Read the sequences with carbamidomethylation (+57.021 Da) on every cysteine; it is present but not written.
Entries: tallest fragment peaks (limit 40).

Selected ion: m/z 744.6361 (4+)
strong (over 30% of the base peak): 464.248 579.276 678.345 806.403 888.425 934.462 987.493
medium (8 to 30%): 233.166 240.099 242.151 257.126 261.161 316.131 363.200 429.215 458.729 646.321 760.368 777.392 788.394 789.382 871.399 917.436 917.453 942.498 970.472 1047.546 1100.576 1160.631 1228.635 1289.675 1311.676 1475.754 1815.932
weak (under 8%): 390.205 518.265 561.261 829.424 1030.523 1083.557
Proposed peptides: not identified
Neutral mass: 2974.515 Da

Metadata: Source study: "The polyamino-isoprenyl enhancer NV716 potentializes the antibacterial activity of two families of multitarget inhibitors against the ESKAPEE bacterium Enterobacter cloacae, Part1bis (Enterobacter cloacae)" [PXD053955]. Origin (species): Enterobacter cloacae. Cleaved with trypsin. Measured on Q Exactive Plus. Where isotope peaks gave a fragment's charge, it was converted to its singly charged m/z.